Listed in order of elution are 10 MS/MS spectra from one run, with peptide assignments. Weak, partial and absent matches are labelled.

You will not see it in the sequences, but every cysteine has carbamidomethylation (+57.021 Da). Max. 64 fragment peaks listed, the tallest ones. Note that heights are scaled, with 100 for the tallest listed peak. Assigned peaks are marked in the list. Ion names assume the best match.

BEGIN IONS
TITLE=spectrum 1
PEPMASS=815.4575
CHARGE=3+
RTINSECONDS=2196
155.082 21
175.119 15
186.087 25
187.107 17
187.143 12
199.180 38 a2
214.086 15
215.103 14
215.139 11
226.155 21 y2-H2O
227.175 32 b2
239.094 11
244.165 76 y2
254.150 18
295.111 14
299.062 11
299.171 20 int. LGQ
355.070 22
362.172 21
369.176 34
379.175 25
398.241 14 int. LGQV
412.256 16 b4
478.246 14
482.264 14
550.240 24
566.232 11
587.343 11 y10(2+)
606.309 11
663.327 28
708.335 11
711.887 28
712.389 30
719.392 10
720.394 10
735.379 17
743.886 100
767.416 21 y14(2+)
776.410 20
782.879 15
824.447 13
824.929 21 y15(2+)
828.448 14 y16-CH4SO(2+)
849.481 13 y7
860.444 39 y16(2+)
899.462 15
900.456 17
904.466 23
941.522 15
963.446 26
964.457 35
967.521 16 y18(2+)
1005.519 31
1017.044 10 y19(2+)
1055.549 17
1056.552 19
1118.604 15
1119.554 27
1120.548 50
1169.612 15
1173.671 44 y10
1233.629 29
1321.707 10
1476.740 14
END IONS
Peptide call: LLGQVTIAN[Deamidated]GGVM[Oxidation]PNIHQNLLPK
Match probability: 90%
Elemental formula: C108H182N30O32S
Calculated monoisotopic mass: 2443.3257 Da
Matched intensity: 29%
Order not shown by the fragments: G3-Q4, T6-I7, G10-M13, P14-I16, H17-L21, P22-K23

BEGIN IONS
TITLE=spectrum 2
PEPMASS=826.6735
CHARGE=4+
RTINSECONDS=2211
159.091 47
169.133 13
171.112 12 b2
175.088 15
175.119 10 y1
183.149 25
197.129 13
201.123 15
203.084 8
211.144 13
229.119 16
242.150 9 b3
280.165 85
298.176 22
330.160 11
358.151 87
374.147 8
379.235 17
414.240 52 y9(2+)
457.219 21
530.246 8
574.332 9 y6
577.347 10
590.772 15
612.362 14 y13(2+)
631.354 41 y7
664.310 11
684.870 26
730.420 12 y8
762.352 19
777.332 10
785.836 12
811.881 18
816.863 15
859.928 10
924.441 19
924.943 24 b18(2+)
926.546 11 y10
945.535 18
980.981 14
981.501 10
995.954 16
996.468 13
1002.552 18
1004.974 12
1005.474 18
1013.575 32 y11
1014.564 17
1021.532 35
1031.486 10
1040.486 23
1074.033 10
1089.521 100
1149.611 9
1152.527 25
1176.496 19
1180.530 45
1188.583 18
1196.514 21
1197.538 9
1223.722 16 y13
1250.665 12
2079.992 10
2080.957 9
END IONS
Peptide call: AVAM[Oxidation]SATEGLTRGMEVIDTGAPISVPVGGATLGR at M+3
Match probability: 60%
Also possible: AVAMSATEGLTRGM[Oxidation]EVIDTGAPISVPVGGATLGR at M+3, probability 25%

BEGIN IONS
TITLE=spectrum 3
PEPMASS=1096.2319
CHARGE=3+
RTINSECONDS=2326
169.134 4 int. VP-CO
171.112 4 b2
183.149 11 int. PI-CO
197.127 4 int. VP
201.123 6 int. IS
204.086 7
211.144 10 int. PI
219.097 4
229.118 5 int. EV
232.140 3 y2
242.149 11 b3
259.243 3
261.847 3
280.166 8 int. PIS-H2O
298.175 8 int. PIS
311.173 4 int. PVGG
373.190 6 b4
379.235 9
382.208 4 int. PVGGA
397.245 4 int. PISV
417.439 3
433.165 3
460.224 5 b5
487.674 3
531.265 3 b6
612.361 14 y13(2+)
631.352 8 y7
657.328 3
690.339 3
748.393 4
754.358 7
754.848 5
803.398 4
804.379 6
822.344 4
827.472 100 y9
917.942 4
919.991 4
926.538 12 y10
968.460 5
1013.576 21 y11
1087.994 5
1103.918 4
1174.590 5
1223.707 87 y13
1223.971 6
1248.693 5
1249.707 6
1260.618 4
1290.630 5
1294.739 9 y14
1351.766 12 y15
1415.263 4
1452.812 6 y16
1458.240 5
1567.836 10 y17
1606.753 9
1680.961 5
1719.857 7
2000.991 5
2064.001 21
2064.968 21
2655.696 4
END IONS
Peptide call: AVAMSATEGLTRGMEVIDTGAPISVPVGGATLGR at M+2
Match probability: 90%
Elemental formula: C139H238N40O47S2
Calculated monoisotopic mass: 3283.6904 Da
Matched intensity: 65%
Order not shown by the fragments: A1-V2, T7-I17, P22-I23, P26-V27, G28-L32, G33-R34

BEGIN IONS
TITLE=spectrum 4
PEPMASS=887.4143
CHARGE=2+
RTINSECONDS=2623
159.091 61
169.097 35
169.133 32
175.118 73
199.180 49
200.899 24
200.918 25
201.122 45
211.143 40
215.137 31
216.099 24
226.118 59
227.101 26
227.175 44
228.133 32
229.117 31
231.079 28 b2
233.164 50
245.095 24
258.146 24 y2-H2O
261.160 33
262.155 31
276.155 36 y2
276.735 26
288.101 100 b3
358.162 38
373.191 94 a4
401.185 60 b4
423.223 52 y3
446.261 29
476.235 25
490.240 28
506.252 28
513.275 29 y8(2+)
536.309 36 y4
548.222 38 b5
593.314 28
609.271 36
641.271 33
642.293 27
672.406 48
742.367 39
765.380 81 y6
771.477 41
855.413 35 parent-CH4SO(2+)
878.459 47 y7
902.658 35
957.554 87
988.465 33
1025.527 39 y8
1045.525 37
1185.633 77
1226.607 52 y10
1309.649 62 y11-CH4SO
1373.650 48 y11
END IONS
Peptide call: [Formyl]-AMGIM[Oxidation]NSFINDIFEK
Match probability: 90%
Elemental formula: C78H120N18O25S2
Calculated monoisotopic mass: 1772.8113 Da
Matched intensity: 37%
Order not shown by the fragments: A1-M2, N6-S7, N10-D11, E14-K15

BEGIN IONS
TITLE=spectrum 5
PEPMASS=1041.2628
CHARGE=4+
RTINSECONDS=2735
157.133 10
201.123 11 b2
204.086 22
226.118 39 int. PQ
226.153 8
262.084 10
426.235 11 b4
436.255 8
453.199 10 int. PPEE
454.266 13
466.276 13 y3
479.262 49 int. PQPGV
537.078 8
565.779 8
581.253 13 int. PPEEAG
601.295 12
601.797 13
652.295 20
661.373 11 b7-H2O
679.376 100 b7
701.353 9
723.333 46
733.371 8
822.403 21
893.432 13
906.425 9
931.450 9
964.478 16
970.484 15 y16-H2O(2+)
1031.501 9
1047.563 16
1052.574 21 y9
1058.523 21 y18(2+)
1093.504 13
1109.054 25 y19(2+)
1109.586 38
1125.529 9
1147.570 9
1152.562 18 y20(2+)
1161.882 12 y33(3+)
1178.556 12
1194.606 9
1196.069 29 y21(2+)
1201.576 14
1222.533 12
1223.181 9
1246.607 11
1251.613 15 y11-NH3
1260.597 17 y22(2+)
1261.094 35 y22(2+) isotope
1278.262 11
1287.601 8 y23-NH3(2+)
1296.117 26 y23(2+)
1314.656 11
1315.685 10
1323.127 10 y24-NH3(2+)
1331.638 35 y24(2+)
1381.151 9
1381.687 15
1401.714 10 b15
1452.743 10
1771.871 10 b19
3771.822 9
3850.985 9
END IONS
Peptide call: VTPQPGVPPEEAGAAVAAESSTGTWTTVW[Oxidation]TDGLTSLDRYK
Match probability: 35%

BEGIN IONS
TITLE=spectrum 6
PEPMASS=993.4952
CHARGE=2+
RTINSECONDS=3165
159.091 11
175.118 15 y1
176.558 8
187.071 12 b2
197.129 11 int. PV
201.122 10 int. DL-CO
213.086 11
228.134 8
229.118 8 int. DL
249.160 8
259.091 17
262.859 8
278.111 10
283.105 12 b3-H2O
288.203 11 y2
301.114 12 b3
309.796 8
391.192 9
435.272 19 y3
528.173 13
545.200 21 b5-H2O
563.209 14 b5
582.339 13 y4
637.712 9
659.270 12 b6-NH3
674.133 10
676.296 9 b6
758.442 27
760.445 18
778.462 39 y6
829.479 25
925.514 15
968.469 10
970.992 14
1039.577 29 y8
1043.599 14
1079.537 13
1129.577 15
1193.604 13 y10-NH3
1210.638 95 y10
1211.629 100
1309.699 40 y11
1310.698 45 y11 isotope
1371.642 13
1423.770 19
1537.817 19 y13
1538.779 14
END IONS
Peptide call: EGNFDLVGNNFPVFFIR at M+1
Match probability: 40%
Also possible: EGNFDLVGN[Deamidated]NFPVFFIR, probability 40%

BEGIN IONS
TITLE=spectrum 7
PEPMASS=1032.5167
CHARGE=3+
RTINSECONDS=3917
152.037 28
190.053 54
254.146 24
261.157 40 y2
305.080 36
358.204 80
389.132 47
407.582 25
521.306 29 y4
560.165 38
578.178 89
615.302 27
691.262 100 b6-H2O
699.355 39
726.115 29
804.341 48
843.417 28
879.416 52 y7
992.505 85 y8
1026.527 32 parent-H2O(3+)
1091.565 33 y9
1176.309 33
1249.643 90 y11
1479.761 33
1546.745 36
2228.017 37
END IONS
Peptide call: M[Oxidation]DFEGILLGMGN[Deamidated]PLLDISAVIDQDFLNK
Match probability: 30%
Also possible: M[Oxidation]DFEGILLGMGNPLLDISAVIDQDFLNK at M+1, probability 15%; MDFEGILLGM[Oxidation]GNPLLDISAVIDQDFLNK at M+1, probability 10%

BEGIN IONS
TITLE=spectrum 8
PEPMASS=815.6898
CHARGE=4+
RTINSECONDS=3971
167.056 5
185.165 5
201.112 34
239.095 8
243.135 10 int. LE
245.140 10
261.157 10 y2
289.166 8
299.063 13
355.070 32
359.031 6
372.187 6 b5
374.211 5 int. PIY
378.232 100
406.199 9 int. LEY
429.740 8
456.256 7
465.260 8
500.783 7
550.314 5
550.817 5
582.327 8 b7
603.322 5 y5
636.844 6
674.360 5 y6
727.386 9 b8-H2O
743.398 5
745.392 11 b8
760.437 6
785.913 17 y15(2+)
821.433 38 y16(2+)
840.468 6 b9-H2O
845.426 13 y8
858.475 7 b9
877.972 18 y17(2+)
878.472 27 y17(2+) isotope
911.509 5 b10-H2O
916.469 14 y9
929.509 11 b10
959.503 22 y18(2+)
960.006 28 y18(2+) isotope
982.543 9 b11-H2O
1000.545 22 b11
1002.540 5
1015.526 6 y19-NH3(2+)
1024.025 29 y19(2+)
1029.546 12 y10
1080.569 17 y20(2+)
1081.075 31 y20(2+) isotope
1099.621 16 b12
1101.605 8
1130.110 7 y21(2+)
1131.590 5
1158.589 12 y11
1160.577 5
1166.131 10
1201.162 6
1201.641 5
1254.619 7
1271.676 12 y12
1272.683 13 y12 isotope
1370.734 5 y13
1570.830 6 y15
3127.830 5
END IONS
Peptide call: VGSGAPIYLAAVLEYLAAEVLELAGNAARDNK at M+1
Match probability: 85%
Elemental formula: C146H236N38O46
Calculated monoisotopic mass: 3257.7296 Da
Matched intensity: 59%
Order not shown by the fragments: V1-A5, P6-I7, A18-E19, G25-N26, A28-D30, N31-K32

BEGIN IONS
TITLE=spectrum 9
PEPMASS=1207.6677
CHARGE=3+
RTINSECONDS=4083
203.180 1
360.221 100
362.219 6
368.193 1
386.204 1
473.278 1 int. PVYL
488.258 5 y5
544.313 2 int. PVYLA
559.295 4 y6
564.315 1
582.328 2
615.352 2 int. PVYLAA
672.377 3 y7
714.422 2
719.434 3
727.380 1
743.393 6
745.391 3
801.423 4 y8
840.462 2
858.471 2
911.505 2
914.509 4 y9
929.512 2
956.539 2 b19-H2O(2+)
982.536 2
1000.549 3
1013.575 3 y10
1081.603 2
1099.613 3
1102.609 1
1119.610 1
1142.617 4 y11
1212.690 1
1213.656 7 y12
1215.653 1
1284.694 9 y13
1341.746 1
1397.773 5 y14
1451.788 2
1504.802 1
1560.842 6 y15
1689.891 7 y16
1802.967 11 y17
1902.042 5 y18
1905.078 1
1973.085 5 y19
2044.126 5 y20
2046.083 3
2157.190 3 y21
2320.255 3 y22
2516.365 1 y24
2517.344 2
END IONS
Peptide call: GRYAQRVGSGAPVYLAAVLEYLAAEVLELAGNAAR at M+2
Match probability: 85%
Elemental formula: C162H260N46O48
Calculated monoisotopic mass: 3617.9318 Da
Matched intensity: 39%
Order not shown by the fragments: G1-A11, P12-V13, G31-R35

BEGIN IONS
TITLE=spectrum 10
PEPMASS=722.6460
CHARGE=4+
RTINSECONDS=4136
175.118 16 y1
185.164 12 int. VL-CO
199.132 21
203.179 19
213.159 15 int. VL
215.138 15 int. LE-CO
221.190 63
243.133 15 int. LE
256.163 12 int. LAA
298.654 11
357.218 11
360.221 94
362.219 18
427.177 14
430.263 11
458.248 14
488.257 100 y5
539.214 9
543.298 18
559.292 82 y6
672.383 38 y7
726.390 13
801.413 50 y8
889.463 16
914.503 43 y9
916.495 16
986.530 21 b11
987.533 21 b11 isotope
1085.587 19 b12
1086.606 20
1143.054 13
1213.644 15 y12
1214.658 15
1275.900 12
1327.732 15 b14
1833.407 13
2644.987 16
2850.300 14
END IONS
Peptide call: VGSGAPVYLAAVLEYLAAEVLELAGNAAR
Match probability: 60%
Also possible: VGAGAPVYLSAVLEYLAAEVLELAGNAAR, probability 25%

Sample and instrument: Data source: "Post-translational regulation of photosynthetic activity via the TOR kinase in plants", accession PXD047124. The biological material was derived from Nicotiana benthamiana. Sample conditions: material: leaf. For digestion, trypsin was used. MS instrument: Q Exactive | fragmentation: HCD.